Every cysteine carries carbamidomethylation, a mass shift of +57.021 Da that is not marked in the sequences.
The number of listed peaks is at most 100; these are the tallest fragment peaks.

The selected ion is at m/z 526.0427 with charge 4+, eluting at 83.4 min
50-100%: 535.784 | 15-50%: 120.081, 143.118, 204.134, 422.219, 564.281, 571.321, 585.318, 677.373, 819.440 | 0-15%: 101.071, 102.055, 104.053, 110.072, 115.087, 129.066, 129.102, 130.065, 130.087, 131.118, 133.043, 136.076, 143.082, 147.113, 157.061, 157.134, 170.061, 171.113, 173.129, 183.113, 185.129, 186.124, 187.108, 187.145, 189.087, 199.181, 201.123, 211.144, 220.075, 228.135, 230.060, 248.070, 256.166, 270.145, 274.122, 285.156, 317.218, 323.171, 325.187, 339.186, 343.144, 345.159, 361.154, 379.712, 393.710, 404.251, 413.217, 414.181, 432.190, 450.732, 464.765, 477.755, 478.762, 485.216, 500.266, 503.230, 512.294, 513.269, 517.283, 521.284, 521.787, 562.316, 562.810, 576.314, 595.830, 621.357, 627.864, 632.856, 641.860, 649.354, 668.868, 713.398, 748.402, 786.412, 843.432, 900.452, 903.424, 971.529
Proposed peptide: AVGQRHHGLNVLAALCSIGK (high)
Elemental formula: C90H153N31O25S
Precursor mass error: +2.0 ppm
Share of listed intensity explained: 74%
Cleavages seen: 17 of 19
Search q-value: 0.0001
Residues the ladder does not order: A1-V2, Q4-R5
Peak assignments:
101.071  Q immonium
110.072  H immonium
115.087  int. AA-CO
129.102  y(1)-H2O
130.087  y(1)-NH3
133.043  C(cam) immonium
143.082  int. AA
143.118  a(2)
147.113  y(1)
157.134  int. LA-CO
171.113  b(2)
173.129  int. SI-CO
183.113  int. SI-H2O
185.129  int. LA
186.124  y(2)-H2O
187.108  y(2)-NH3
201.123  int. SI
204.134  y(2)
220.075  int. CS-CO
228.135  b(3)
230.060  int. CS-H2O
248.070  int. CS
256.166  int. LAA
274.122  int. LC
285.156  int. VGQ
317.218  y(3)
339.186  y(6)(2+)
343.144  int. LCS-H2O
345.159  int. ALC
361.154  int. LCS
393.710  b(7)(2+)
404.251  y(4)
413.217  b(8)-H2O(2+)
422.219  b(8)(2+)
432.190  int. ALCS
478.762  b(9)(2+)
512.294  b(5)
521.787  parent-NH3(4+)
535.784  b(10)(2+)
564.281  y(5)
576.314  b(11)-H2O(2+)
585.318  b(11)(2+)
621.357  a(6)
632.856  b(12)-H2O(2+)
641.860  b(12)(2+)
649.354  b(6)
668.868  b(13)-NH3(2+)
748.402  y(7)
786.412  b(7)
819.440  y(8)
843.432  b(8)

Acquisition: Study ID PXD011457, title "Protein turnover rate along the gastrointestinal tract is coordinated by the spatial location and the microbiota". Biological source: Mus musculus. Epithelial cells were lysed in boiling SDS buffer, digested with LysC by FASP and fractionated by SAX into pH fractions. Mucus samples were prepared by FASP with guanidinium chloride. Analysis was by nanoLC-MS/MS on a Q Exactive. Sample conditions: fraction: SAX fraction pH 3. Tandem mass spectra were obtained by HCD.